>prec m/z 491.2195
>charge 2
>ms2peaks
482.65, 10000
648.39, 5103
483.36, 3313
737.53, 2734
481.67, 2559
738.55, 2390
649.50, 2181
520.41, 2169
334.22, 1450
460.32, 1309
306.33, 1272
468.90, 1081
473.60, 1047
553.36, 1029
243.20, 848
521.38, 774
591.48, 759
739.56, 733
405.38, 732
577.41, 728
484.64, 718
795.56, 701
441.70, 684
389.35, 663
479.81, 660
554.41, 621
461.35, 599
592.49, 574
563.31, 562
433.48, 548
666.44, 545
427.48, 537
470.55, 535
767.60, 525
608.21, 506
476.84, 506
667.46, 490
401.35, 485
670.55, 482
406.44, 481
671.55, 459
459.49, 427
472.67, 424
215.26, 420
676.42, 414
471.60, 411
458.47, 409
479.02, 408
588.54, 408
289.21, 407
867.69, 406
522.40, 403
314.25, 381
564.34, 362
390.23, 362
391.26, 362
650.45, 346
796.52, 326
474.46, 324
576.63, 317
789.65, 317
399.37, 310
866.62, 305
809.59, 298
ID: WFAGEEDK (probable, 95%)
Calculated monoisotopic mass: 980.4240 Da
Mass error: +0.5 ppm
Cleavages seen: 5 of 7
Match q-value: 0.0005
Order not fixed by the main ion series: E6-K8
Identified fragments: y4 = 520.41, y5 = 577.41, y6 = 648.39, y7 = 795.56, b2 = 334.22, b3 = 405.38, b5 = 591.48, a2 = 306.33, precursor-H2O²⁺ = 482.65, y4 M+1 = 521.38, y6 M+1 = 649.50, y7 M+1 = 796.52

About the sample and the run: The analysed material came from Selaginella moellendorffii. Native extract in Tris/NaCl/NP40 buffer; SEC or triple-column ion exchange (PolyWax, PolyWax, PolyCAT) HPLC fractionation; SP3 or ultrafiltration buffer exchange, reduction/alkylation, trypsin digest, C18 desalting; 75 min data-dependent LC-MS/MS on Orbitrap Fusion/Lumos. Recorded for this sample: run type: fraction series; material: green tissue; extract: native protein extract, size exclusion chromatography; fraction: SEC fraction 23. The protease here was trypsin. Instrument: Orbitrap Fusion Lumos. Low-resolution MS/MS; allow 0.5 m/z on fragment masses.